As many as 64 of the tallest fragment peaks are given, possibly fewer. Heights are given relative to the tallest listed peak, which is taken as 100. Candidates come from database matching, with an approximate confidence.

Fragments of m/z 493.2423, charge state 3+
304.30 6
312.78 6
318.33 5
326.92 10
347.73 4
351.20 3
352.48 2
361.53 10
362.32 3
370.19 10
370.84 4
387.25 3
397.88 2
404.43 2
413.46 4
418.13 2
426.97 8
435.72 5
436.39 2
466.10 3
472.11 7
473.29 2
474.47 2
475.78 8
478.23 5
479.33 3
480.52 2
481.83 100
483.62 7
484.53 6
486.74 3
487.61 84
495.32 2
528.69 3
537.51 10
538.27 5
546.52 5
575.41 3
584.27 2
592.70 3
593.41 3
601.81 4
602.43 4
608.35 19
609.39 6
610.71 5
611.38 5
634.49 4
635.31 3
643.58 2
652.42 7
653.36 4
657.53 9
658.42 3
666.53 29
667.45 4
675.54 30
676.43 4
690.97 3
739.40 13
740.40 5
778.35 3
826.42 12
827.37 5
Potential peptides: {"KEEQHSMLGSGFK": "99%"}
Modifications: none | Precursor error: +1.3 ppm | Measured neutral mass: 1476.705 Da | Order not shown by the fragments: S6-M7, G9-S10, G11-K13
Peaks accounted for: 326.92 = b5(2+) | 351.20 = y3 | 387.25 = b3 | 481.83 = y9(2+) | 487.61 = precursor-18(3+) | 495.32 = y5 | 537.51 = y10-18(2+) | 608.35 = y6 | 609.39 = y6+i | 657.53 = b12-18(2+) | 666.53 = b12(2+) or y12-18(2+) | 675.54 = y12(2+) | 739.40 = y7 or b6 | 826.42 = y8 | 827.37 = y8+i

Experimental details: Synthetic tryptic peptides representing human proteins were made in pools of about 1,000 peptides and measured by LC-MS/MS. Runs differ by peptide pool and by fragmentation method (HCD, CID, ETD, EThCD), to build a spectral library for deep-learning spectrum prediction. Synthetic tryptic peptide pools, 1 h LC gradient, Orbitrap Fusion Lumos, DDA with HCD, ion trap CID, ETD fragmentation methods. The sample: run type: standard; material: synthetic tryptic peptide pool. Fragmentation method: CID. Low-resolution MS/MS; allow 0.5 m/z on fragment masses. Material: synthetic peptides.